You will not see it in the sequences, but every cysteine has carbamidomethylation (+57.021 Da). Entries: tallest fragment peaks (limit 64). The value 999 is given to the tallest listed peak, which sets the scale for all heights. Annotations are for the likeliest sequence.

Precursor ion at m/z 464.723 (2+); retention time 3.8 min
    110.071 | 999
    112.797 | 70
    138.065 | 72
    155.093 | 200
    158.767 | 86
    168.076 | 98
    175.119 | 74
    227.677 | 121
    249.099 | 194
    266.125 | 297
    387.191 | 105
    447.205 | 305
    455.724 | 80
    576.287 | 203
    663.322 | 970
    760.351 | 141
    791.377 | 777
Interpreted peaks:
y1: 175.119
y4: 576.287
y5: 663.322
y6: 791.377
b2: 266.125
y6-H2O++: 387.191
b2-NH3: 249.099
precursor-H2O++: 455.724
H immonium: 110.071
Assignment: HQSLQCR (prob. 99%)
Molecular formula: C36H61N15O12S
Theoretical neutral mass: 927.4345 Da
Share of listed intensity explained: 77%
Cleavages seen: 4 of 6
Order not fixed by the main ion series: L4-C6

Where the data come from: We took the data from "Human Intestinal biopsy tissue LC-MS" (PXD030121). The sample originates from Homo sapiens. Proteins were digested with trypsin. The fragmentation method was HCD, and the measurements were made on Orbitrap Exploris 480.